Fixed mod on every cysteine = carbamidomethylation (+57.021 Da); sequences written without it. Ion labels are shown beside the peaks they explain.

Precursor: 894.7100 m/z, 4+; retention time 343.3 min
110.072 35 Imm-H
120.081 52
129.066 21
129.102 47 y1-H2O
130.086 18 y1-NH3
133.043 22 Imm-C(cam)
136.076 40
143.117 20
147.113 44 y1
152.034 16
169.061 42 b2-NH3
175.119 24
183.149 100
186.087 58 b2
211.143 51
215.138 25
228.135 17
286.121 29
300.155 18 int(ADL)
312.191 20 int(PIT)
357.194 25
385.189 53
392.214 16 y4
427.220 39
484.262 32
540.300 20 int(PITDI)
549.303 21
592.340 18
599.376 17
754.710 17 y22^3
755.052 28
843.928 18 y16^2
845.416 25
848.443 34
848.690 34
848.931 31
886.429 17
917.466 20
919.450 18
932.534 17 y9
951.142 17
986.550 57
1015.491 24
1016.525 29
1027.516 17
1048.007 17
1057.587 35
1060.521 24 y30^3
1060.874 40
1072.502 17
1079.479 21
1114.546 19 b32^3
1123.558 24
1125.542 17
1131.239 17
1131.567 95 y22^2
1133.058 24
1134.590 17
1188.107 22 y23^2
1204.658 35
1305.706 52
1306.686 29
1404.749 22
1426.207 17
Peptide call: GQPITDITTCLIPAHQAADLSSNTHSQVLLTGSK with an M+1 precursor
P(correct): 0.90
Close rivals: n/a
Modifications: only the fixed ones
Chemical formula: C152H252N44O53S
Explained intensity: 29%
Backbone bonds with an ion: 9 of 33
From protein: IQ domain-containing protein N (IQCN, Q9H0B3)
Location: 746-779
Measured neutral mass: 3574.811 Da (M+1 peak)

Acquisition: Organism(s): Homo sapiens. The enzyme used for digestion was trypsin. Frag. method: HCD.